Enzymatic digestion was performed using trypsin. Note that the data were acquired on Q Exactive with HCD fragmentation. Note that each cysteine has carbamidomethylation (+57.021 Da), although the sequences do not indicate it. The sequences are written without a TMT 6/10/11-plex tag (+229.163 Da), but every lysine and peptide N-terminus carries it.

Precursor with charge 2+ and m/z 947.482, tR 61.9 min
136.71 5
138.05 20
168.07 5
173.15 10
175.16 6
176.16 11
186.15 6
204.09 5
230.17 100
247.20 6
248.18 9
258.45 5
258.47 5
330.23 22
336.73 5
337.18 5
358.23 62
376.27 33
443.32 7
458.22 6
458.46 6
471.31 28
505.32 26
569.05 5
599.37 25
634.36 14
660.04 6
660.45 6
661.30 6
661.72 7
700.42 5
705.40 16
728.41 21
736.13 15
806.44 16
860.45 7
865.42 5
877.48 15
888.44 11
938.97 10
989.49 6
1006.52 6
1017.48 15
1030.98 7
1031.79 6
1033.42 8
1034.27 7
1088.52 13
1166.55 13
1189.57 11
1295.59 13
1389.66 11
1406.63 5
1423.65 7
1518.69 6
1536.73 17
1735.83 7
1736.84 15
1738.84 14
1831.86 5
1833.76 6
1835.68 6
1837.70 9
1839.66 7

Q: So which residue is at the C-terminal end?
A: K (lysine).

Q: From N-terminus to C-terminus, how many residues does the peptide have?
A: Its length is 12 residues.

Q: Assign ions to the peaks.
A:
- 376.27: y1
- 505.32: y2
- 634.36: y3
- 705.40: y4
- 806.44: y5
- 877.48: y6
- 1006.52: y7
- 1166.55: y8
- 1295.59: y9
- 1423.65: y10
- 1536.73: y11
- 358.23: b1
- 471.31: b2
- 599.37: b3
- 728.41: b4
- 888.44: b5
- 1017.48: b6
- 1088.52: b7
- 1189.57: b8
- 1389.66: b10
- 1518.69: b11
- 860.45: y6-NH3
- 989.49: y7-NH3
- 1406.63: y10-NH3
- 330.23: a1
- 443.32: a2
- 700.42: a4
- 938.97: precursor-NH3²⁺
- 230.17: whole tag

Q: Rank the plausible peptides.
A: QLQECEATAEEK, probability 0.99

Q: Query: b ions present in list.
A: b1, b2, b3, b4, b5, b6, b7, b8, b10 and b11.